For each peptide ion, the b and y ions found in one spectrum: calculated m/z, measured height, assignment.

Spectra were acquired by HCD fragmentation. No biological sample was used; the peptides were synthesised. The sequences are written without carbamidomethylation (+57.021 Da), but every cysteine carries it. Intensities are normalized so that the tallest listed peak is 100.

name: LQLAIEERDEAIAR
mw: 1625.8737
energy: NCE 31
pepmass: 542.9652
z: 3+
mz_values: [175.119, 242.150, 355.234, 415.728, 430.277, 480.249, 544.770, 559.320, 601.312, 636.831, 693.373, 757.402]
intensity_values: [3, 20, 4, 2, 2, 7, 8, 2, 12, 36, 100, 12]
label: ["y1", "b2", "b3", "y7^2", "y4", "y8^2", "y9^2", "y5", "y10^2", "y11^2", "y12^2", "y13^2"]

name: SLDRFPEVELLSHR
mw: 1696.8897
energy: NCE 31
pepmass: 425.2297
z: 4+
mz_values: [156.593, 175.119, 200.109, 201.123, 236.629, 252.145, 256.651, 310.164, 312.178, 313.193, 358.690, 360.533, 377.714, 399.210, 423.211, 427.248, 472.251, 472.745, 491.769, 499.932, 512.294, 537.267, 537.626, 540.296, 619.320, 625.378, 716.373, 754.421, 845.415, 853.489, 944.484, 982.532, 1073.526]
intensity_values: [3, 29, 7, 25, 2, 2, 9, 2, 15, 10, 4, 2, 6, 100, 4, 7, 15, 2, 2, 9, 85, 2, 1, 9, 16, 55, 5, 37, 15, 10, 3, 3, 6]
label: ["y2^2", "y1", "y3^2", "b2", "b4^2", "y6^3", "y4^2", "b5^2", "y2", "y5^2", "b6^2", "y9^3", "y6^2", "y3", "b7^2", "y7^2", "b4", "b8^2", "y8^2", "y12^3", "y4", "b9^2", "y13^3", "y9^2", "b5", "y5", "b6", "y6", "b7", "y7", "b8", "y8", "b9"]

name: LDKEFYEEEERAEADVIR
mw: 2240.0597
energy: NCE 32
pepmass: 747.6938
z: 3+
mz_values: [175.119, 229.118, 288.203, 357.213, 387.271, 465.262, 486.256, 502.298, 529.783, 573.336, 594.304, 633.324, 658.826, 702.378, 723.347, 773.415, 796.388, 804.879, 878.413, 925.430, 927.905, 942.934, 977.439, 1006.982, 1064.495]
intensity_values: [13, 4, 2, 4, 22, 7, 18, 2, 14, 6, 8, 5, 14, 3, 23, 5, 2, 53, 100, 1, 3, 87, 1, 16, 11]
label: ["y1", "b2", "y2", "b3", "y3", "y8^2", "b4", "y4", "y9^2", "y5", "y10^2", "b5", "y11^2", "y6", "y12^2", "y7", "b6", "y13^2", "y14^2", "b7", "b15^2", "y15^2", "b16^2", "y16^2", "y17^2"]

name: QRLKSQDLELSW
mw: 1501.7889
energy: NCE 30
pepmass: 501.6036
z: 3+
mz_values: [205.097, 285.167, 292.129, 371.222, 398.251, 428.735, 485.277, 526.346, 549.799, 606.341, 613.378, 649.857, 741.437, 856.464, 969.548, 1098.590]
intensity_values: [100, 6, 47, 2, 6, 11, 13, 6, 33, 21, 5, 14, 3, 5, 3, 3]
label: ["y1", "b2", "y2", "b6^2", "b3", "b7^2", "b8^2", "b4", "b9^2", "b10^2", "b5", "b11^2", "b6", "b7", "b8", "b9"]

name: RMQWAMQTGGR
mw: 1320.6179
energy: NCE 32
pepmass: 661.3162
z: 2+
mz_values: [175.119, 673.324, 804.364, 1034.484, 1165.524]
intensity_values: [50, 50, 50, 50, 100]
label: ["y1", "b5", "b6", "y9", "y10"]

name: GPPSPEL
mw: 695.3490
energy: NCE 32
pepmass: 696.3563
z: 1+
mz_values: [155.081, 252.134, 261.145, 339.166, 358.197, 436.219, 445.229, 542.282, 565.262, 639.335]
intensity_values: [38, 21, 4, 35, 100, 3, 3, 13, 9, 21]
label: ["b2", "b3", "y2", "b4", "y3", "b5", "y4", "y5", "b6", "y6"]

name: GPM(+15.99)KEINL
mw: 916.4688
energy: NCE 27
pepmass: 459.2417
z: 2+
mz_values: [132.102, 155.081, 246.145, 302.117, 336.673, 393.694, 430.212, 430.731, 559.254, 616.366, 672.339, 763.402, 786.381]
intensity_values: [61, 18, 100, 7, 13, 50, 19, 69, 32, 23, 77, 26, 54]
label: ["y1", "b2", "y2", "b3", "b6^2", "b7^2", "b4", "y7^2", "b5", "y5", "b6", "y6", "b7"]

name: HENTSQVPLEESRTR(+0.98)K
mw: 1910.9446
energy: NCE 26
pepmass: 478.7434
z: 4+
mz_values: [267.109, 285.119, 349.149, 372.872, 381.152, 398.683, 405.895, 453.736, 482.199, 510.278, 558.804, 569.231, 608.338, 648.379, 672.367, 697.290, 777.421, 796.358, 906.464, 1019.548, 1116.601]
intensity_values: [9, 3, 3, 21, 2, 2, 1, 3, 8, 5, 100, 4, 11, 1, 8, 26, 2, 4, 4, 1, 1]
label: ["b2", "b5^2", "b6^2", "y9^3", "b3", "b7^2", "y10^3", "y7^2", "b4", "y8^2", "y9^2", "b5", "y10^2", "y5", "y11^2", "b6", "y6", "b7", "y7", "y8", "y9"]

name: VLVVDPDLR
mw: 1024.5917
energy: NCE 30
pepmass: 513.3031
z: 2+
mz_values: [175.119, 213.160, 288.203, 312.228, 407.227, 411.297, 500.283, 526.324, 615.310, 714.378, 813.446, 926.531]
intensity_values: [3, 100, 49, 23, 2, 1, 93, 1, 40, 67, 99, 8]
label: ["y1", "b2", "y2", "b3", "y7^2", "b4", "y4", "b5", "y5", "y6", "y7", "y8"]

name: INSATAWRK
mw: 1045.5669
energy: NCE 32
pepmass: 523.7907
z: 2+
mz_values: [147.113, 228.134, 303.214, 315.166, 331.193, 366.711, 386.203, 410.227, 450.738, 467.249, 489.293, 560.330, 661.378, 732.415, 819.447, 900.469, 933.490]
intensity_values: [5, 43, 6, 14, 5, 5, 1, 23, 2, 51, 14, 28, 59, 35, 100, 2, 47]
label: ["y1", "b2", "y2", "b3", "y5^2", "y6^2", "b4", "y7^2", "b8^2", "y8^2", "y3", "y4", "y5", "y6", "y7", "b8", "y8"]

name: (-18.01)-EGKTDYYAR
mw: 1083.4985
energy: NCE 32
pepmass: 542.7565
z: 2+
mz_values: [169.061, 175.119, 246.156, 297.156, 398.203, 409.219, 458.730, 487.241, 513.230, 572.283, 676.294, 687.310, 788.357, 839.357, 910.394]
intensity_values: [3, 27, 27, 15, 34, 48, 15, 3, 35, 88, 10, 95, 100, 4, 3]
label: ["b2", "y1", "y2", "b3", "b4", "y3", "y7^2", "y8^2", "b5", "y4", "b6", "y5", "y6", "b7", "b8"]

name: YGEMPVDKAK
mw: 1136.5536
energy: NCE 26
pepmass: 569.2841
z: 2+
mz_values: [147.113, 221.092, 329.200, 346.245, 350.135, 394.720, 459.242, 461.272, 481.175, 487.752, 657.393, 788.433, 917.476, 974.498, 991.455]
intensity_values: [6, 17, 3, 9, 61, 3, 4, 4, 16, 21, 100, 27, 11, 19, 4]
label: ["y1", "b2", "y6^2", "y3", "b3", "y7^2", "y8^2", "y4", "b4", "y9^2", "y6", "y7", "y8", "y9", "b9"]

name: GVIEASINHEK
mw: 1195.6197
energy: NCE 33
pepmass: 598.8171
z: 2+
mz_values: [147.113, 157.097, 270.181, 276.155, 364.190, 399.224, 399.709, 413.214, 464.230, 520.772, 527.257, 640.341, 727.373, 798.410, 927.453, 1040.537]
intensity_values: [12, 22, 27, 7, 3, 8, 4, 26, 6, 22, 28, 14, 51, 93, 100, 35]
label: ["y1", "b2", "b3", "y2", "y6^2", "b4", "y7^2", "y3", "y8^2", "y9^2", "y4", "y5", "y6", "y7", "y8", "y9"]